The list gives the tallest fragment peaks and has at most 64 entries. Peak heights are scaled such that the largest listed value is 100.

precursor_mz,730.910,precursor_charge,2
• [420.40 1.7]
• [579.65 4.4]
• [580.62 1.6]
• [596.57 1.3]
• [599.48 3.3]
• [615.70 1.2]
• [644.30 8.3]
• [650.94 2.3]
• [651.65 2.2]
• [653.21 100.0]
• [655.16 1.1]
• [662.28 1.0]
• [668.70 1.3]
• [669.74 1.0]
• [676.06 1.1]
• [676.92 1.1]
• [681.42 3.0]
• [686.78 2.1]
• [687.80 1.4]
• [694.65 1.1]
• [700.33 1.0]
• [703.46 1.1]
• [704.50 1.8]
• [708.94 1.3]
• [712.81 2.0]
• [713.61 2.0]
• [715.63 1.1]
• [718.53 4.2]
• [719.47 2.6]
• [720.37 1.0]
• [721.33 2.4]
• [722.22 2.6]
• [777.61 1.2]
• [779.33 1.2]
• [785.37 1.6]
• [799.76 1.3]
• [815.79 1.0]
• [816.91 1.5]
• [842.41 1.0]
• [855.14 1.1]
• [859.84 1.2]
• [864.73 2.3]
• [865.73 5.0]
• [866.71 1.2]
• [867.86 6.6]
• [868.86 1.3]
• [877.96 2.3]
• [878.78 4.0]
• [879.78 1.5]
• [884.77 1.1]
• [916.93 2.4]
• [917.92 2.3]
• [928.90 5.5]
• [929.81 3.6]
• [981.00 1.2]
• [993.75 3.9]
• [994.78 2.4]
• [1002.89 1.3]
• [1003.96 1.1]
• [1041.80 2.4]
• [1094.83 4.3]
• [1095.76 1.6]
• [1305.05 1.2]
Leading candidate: GVPLTQFNLASSVK
Confidence: 90%
Other contenders: n/a
PTMs: none | Molecular formula: C66H109N17O20 | Calculated mass: 1459.8035 Da | Cleavages seen: 6 of 13 | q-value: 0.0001
What each peak is: 718.53 is y7; 865.73 is y8; 993.75 is y9; 1094.83 is y10; 653.21 is y12^2; 1041.80 is b10; 644.30 is y12-H2O^2; 579.65 is b6-NH3; 722.22 is parent-H2O^2; 580.62 is b6-NH3 isotope; 866.71 is y8 isotope; 994.78 is y9 isotope; 1095.76 is y10 isotope

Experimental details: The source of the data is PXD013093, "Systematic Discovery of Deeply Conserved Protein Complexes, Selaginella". The analysed material came from Selaginella moellendorffii. The sample: run type: fraction series; material: green tissue; extract: native protein extract, size exclusion chromatography; fraction: SEC fraction 26. Protease for the digest: trypsin. For these measurements the instrument was Orbitrap Fusion Lumos. Fragments were measured at unit resolution, so match them within 0.5 m/z.